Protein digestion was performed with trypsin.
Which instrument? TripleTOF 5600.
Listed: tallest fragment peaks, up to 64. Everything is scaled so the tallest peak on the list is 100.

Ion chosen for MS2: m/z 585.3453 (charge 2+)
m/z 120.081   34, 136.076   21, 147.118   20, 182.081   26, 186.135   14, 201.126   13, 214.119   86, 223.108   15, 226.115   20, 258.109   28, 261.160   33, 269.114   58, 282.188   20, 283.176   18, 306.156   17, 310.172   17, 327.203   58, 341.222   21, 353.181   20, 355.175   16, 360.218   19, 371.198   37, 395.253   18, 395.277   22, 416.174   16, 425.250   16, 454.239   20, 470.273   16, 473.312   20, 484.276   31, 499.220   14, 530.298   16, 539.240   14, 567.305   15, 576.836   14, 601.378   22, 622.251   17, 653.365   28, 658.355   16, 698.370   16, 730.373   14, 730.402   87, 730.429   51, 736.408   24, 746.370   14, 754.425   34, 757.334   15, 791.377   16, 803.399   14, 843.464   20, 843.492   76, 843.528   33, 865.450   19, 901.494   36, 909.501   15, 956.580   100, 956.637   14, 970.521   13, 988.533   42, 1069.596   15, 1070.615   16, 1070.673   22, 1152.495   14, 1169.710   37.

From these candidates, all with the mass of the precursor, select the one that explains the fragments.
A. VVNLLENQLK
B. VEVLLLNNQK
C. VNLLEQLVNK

(C)
Count the b and y ions that match: 1 for A, 1 for B and 10 for C.

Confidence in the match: firm, 99%
Fragment annotation: y2 (261.160) | y3 (360.218) | y4 (473.312) | y5 (601.378) | y6 (730.402) | y7 (843.492) | y8 (956.580) | y9 (1070.615) | b2 (214.119) | b3 (327.203) | y8-NH3++ (470.273) | b3-NH3 (310.172) | parent-NH3++ (576.836) | internal-LLEQ (484.276)